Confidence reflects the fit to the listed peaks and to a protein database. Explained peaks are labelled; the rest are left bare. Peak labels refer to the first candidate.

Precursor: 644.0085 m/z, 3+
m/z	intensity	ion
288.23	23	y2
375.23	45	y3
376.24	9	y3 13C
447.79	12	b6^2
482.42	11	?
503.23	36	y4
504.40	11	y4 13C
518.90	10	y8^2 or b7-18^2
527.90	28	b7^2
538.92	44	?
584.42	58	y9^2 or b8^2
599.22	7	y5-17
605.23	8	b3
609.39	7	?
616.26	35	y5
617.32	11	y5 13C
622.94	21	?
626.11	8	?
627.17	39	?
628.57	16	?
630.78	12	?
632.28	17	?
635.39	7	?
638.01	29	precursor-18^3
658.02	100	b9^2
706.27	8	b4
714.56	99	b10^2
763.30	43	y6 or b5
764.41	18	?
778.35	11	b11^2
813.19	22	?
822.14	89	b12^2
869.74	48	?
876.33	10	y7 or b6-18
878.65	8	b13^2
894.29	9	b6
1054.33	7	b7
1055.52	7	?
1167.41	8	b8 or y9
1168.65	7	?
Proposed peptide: (tmt)-DFLTGMC(cam)LFLQSLR
Confidence: confident
PTMs: a TMT 6/10/11-plex tag on the N-terminus and carbamidomethylation on C7
Formula: C84[13C]4H141N20[15N]O23S2
Calculated monoisotopic mass: 1929.0055 Da
Mass error: -1.0 ppm
Cleavages seen: 9 of 13
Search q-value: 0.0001
Protein match: Mannose-1-phosphate guanylyltransferase catalytic subunit beta (Gmppb, Q8BTZ7)
Residues: 224-237

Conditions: The analysed material came from Mus musculus. Digestion: trypsin. Fragmentation by CID. Fragment masses are of low resolution, good to about 0.5 m/z.